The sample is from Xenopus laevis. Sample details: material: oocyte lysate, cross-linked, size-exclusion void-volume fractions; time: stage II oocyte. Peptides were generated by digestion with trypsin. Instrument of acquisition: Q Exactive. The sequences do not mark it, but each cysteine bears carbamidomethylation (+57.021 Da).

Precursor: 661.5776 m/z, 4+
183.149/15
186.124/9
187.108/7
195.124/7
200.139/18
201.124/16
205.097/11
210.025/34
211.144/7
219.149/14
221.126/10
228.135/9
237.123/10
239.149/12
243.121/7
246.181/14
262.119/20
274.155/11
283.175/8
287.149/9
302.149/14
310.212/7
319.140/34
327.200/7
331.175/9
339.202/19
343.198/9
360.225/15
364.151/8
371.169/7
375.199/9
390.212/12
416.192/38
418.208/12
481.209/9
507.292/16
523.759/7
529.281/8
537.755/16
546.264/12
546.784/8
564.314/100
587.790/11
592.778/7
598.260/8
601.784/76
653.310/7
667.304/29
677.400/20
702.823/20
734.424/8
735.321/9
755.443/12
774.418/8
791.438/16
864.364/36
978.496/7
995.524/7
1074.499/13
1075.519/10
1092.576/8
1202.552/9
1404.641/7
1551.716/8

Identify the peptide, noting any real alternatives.
SIEMHHEPLQMAFPGFNIGFNVK, probability 0.99

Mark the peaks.
int(PL-CO) (183.149), int(NI-CO) (200.139), b2 (201.124), int(GF) (205.097), int(PL) (211.144), int(NI) (228.135), y2 (246.181), int(FN) (262.119), int(FPG) (302.149), int(GFN) (319.140), y6 2+ (339.202), y3-NH3 (343.198), y3 (360.225), int(PGFN) (416.192), int(GFNV) (418.208), b8 2+ (481.209), y4 (507.292), b9 2+ (537.755), y5 (564.314), b10-H2O 2+ (592.778), b5 (598.260), b10 2+ (601.784), b11 2+ (667.304), y6 (677.400), b12 2+ (702.823), b6 (735.321), y7-NH3 (774.418), y7 (791.438), b7 (864.364), y9-NH3 (978.496), y9 (995.524), b9 (1074.499), y10 (1092.576), b10 (1202.552), b12 (1404.641), b13 (1551.716)

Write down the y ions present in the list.
y2, y3, y4, y5, y6, y7, y9 and y10.

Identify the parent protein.
Elongation factor 1-alpha (P17506), residues 294 to 316; number of other genes with the same peptide: 1.

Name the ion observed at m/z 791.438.
At m/z 791.438 the ion is y7, which denotes the last 7 residues (NIGFNVK), charge 1+.

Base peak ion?
Ion: y5. m/z: 564.314. Corresponds to the last 5 residues (GFNVK), charge 1+.